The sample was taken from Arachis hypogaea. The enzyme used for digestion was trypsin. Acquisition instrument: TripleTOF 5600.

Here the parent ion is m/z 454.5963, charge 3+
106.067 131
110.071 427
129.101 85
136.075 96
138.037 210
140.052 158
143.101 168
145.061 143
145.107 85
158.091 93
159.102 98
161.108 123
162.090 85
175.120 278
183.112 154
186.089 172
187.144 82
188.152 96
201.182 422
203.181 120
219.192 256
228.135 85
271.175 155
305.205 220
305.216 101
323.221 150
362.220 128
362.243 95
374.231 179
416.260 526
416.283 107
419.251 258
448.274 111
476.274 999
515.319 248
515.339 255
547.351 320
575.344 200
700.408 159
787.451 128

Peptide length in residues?
12 residues long.

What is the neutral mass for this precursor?
Computed: 1360.767 Da. Method: (m/z − 1.00728) × 3.

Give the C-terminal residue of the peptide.
The residue is arginine (R).

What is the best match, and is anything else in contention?
#1 (+304.21)-GGGVSGQVGAIR (confident, 99%)

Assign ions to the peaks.
y1-NH3 158.091, y1 175.120, VGA internal 228.135, y2-NH3 271.175, y4 416.260, b2 419.251, a3 448.274, b3 476.274, y5 515.339, a4 547.351, b4 575.344, y7 700.408, y8 787.451